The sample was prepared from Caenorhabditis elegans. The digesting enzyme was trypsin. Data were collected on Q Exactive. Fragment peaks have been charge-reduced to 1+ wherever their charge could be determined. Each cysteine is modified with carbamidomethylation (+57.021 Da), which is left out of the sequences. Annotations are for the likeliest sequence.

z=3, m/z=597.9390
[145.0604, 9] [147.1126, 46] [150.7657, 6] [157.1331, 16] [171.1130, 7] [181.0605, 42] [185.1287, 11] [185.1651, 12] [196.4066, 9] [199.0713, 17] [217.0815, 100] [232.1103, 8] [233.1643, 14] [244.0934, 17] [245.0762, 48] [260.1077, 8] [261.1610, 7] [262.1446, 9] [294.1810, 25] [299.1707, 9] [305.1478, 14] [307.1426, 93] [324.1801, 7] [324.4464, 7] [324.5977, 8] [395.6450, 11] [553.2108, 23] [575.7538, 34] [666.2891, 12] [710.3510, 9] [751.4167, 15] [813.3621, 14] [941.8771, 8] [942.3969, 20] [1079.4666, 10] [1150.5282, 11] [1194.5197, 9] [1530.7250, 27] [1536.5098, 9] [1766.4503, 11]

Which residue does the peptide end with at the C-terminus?
Residue: lysine (K).

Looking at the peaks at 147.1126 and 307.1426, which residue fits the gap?
The residue matching the gap of 160.0300 is cysteine (C) with carbamidomethylation, residue mass 160.0306.

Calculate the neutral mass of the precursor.
1790.795 Da, the result of (m/z minus 1.00728) times 3.

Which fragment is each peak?
147.1126 y1; 171.1130 internal GL; 217.0815 a2; 233.1643 internal FI-CO; 245.0762 b2; 261.1610 internal FI; 299.1707 internal QGL; 307.1426 y2; 553.2108 y4; 575.7538 y9^2; 666.2891 y5; 813.3621 y6; 942.3969 y7; 1079.4666 y8

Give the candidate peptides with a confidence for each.
DEQGLVAHEFIMDCK, probability 0.99